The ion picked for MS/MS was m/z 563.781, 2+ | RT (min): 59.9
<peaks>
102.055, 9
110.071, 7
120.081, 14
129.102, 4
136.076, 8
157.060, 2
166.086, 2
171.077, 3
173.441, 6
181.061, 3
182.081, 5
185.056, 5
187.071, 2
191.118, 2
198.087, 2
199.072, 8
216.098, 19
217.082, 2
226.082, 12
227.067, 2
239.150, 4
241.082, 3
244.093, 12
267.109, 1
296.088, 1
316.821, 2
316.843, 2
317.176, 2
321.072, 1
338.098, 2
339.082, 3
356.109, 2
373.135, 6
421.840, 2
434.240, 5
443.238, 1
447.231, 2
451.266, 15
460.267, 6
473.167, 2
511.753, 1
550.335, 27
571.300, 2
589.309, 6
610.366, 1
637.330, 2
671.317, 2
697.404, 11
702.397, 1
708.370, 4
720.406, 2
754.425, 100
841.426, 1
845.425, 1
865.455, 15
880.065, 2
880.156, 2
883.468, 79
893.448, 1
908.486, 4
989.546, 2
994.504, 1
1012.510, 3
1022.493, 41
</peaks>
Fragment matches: {"182.081": "y1 +Y", "451.266": "y3 +RL", "550.335": "y4 +V", "697.404": "y5 +F", "754.425": "y6 +G", "883.468": "y7 +E", "1012.510": "y8 +E", "244.093": "b2 +NE", "373.135": "b3 +E", "434.240": "y3-NH3", "865.455": "y7-H2O", "994.504": "y8-H2O", "226.082": "b2-H2O", "227.067": "b2-NH3", "356.109": "b3-NH3", "216.098": "a2", "187.071": "internal EG", "460.267": "internal GFVR", "102.055": "imm(E)", "120.081": "imm(F)", "136.076": "imm(Y)"}
Sequence: NEEGFVRLY, 0.99
PTMs: none; Formula: C51H75N13O16; Calculated monoisotopic mass: 1125.5455 Da; Bond coverage: 7 of 8; Source protein: Denticleless protein homolog (DTL, Q9NZJ0); Measured neutral mass: 1125.547 Da; Residues the ladder does not order: R7-L8

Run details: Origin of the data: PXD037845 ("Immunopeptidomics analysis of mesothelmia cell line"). The sample was taken from Homo sapiens. Enzyme: none (no digestion step). Spectra were acquired on Orbitrap Fusion.